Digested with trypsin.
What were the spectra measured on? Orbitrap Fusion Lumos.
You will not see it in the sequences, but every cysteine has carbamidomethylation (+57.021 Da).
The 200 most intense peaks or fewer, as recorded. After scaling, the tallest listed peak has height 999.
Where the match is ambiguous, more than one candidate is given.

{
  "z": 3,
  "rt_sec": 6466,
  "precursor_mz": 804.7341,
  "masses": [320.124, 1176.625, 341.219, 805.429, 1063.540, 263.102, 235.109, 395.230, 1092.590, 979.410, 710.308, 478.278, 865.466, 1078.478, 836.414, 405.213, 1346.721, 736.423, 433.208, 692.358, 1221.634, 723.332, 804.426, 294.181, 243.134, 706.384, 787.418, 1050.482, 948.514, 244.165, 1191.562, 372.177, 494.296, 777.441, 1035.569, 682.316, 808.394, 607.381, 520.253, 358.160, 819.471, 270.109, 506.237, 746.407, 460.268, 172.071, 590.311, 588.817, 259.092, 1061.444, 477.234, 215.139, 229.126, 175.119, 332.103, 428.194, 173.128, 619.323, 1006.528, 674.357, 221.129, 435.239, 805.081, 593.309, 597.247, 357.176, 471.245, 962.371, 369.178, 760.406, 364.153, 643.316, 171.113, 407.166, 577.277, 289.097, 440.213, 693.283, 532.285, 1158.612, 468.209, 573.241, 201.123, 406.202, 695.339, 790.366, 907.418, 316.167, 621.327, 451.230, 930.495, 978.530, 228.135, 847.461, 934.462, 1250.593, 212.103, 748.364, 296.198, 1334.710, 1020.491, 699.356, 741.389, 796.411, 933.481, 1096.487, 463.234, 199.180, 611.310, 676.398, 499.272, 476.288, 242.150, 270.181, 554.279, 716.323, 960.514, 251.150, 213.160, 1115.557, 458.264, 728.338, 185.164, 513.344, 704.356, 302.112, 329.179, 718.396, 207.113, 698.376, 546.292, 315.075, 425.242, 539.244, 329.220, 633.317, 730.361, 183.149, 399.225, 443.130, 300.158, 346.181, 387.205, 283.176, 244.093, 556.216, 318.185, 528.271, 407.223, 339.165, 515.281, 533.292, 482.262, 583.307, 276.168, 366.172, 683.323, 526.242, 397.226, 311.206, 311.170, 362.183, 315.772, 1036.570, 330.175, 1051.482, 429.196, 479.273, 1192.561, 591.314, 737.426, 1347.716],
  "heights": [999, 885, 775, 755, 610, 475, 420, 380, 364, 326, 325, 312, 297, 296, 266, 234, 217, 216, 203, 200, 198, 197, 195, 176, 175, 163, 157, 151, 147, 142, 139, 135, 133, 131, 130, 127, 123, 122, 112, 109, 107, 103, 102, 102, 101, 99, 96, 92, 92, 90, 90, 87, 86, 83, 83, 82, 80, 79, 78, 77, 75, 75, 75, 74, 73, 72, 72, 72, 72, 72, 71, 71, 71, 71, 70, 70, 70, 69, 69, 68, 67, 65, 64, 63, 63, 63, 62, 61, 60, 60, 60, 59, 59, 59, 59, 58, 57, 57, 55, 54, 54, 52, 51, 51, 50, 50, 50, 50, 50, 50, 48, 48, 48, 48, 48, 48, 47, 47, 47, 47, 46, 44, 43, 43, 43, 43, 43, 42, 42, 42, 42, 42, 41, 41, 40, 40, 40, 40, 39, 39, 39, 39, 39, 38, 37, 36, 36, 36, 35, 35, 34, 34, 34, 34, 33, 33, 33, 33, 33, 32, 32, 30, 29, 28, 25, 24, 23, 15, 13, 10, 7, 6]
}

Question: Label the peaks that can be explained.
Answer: y2 +FK 294.181, y3 +T 395.230, y4 +V 494.296, y5 +L 607.381, y6 +E 736.423, y7 +E 865.466, y9 +GL 1035.569, y10 +G 1092.590, y11 +E 1221.634, y12 +L 1334.710, b2 +GN 172.071, b3 +C 332.103, b5 +QI 573.241, b6 +H 710.308, b9 +PGD 979.410, b10 +V 1078.478, b11 +L 1191.562, y2-H2O 276.168, y4-H2O 476.288, y7-H2O 847.461, b3-NH3 315.075, b4-NH3 443.130, b5-NH3 556.216, b6-NH3 693.283, b9-NH3 962.371, b10-NH3 1061.444, a10 1050.482, int(GGL) 228.135, int(EGG) 244.093, int(PGD) 270.109, int(LEGG) 357.176, int(PGDV) 369.178, int(LEE) 372.177, int(VLEG) 399.225, int(HPGD) 407.166, int(GLEE) 429.196, int(EELV) 471.245, int(PGDVL) 482.262, y6 isotope 737.426, y9 isotope 1036.570, a10 isotope 1051.482, b11 isotope 1192.561

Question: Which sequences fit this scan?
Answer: GNCQIHPGDVLEGGLEELVTFK
Estimated confidence: 99%
Likely co-fragmented peptide: DFGIIDEILDHPPK [z=2] - y2 244.165, b2 263.102, b3 320.124, y3 341.219, b4 433.208, y4 478.278, b5 546.292, y6 706.384, b7 790.366, y7 819.471, y8 948.514, y9 1063.540, y10 1176.625